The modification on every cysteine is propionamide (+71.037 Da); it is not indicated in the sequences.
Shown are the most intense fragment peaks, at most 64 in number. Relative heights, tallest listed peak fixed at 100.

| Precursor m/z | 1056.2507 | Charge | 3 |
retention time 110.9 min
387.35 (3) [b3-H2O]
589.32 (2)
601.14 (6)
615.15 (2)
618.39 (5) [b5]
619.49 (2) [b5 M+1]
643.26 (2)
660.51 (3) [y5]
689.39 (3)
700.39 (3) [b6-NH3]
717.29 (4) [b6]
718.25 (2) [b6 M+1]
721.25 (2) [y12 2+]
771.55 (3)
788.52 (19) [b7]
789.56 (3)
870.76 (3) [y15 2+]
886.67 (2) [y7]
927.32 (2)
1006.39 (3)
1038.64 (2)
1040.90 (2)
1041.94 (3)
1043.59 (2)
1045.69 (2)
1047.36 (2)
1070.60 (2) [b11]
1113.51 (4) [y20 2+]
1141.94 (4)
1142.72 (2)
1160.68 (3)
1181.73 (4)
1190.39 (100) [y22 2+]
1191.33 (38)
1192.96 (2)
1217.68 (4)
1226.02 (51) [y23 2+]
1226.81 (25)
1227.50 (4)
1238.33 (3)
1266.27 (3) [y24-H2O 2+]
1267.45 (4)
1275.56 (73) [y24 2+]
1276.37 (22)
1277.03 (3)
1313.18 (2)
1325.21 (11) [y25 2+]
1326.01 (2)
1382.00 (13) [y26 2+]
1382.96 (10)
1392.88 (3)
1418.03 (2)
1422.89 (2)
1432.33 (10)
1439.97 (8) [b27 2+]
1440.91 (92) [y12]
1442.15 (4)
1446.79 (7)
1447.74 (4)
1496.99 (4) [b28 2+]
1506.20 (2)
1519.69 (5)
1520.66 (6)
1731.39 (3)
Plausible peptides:
1. KFENVVAPGGAMIINANLISLKPERTDIR: secure, 99%
PTMs: none; Matched intensity: 65%; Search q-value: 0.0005; Protein's organism: Eubacterium maltosivorans; Order not shown by the fragments: K1-E3, P8-G9, G10-A11, M12-I14, N15-N17, L18-K22, P23-E24, R25-D27

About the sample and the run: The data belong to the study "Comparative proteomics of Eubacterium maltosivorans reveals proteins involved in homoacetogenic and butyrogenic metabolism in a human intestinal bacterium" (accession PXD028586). The analysed material came from Eubacterium maltosivorans. Sample conditions: material: cells; time: late exponential phase. Peptides were produced with trypsin as the protease. For these measurements the instrument was LTQ Orbitrap and fragmentation was done by CID. MS2 resolution: low (0.5 m/z tolerance).